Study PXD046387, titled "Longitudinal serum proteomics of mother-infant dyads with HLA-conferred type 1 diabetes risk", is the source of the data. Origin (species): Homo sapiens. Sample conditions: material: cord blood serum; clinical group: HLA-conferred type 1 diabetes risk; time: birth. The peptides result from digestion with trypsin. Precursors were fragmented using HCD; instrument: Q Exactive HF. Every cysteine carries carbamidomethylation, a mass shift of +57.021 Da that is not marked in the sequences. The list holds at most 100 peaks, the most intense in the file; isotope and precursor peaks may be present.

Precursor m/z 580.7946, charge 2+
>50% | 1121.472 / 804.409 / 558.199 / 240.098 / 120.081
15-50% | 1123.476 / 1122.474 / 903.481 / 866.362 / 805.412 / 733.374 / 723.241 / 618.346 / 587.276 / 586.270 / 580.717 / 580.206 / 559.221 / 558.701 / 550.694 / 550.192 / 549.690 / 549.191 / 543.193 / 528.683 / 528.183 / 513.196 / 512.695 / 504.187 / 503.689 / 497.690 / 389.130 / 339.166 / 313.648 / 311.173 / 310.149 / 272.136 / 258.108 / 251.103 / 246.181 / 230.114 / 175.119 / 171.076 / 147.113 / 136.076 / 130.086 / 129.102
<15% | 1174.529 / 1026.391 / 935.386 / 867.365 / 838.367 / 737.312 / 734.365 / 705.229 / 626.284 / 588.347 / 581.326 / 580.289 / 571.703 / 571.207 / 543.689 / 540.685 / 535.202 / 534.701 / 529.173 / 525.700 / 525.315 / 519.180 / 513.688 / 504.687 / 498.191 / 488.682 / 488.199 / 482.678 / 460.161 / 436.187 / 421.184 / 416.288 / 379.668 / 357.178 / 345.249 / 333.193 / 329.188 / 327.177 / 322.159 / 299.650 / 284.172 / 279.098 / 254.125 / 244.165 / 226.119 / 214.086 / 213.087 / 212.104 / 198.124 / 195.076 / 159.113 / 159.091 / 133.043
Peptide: [Acetyl]-AGSVADSDAVVK
Match probability: 99%
Elemental formula: C48H81N13O20 | Precursor mass error: +2.2 ppm | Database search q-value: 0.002 | Protein: Galectin-related protein (LGALSL, Q3ZCW2) | Location: 2-13 | Taxon: Homo sapiens | Neutral mass: 1159.575 Da | Order not shown by the fragments: A1-G2, S7-D8
Fragment assignments: y1+ = 147.113 | y2+ = 246.181 | y3+ = 345.249 | y4+ = 416.288 | y6+ = 618.346 | y7+ = 733.374 | y8+ = 804.409 | y9+ = 903.481 | b2+ = 171.076 | b3+ = 258.108 | b4+ = 357.178 | y1-H2O+ = 129.102 | y1-NH3+ = 130.086 | b3-H2O+ = 240.098 | b4-H2O+ = 339.166 | a3+ = 230.114 | internal ADSD = 389.130 | y8+ isotope = 805.412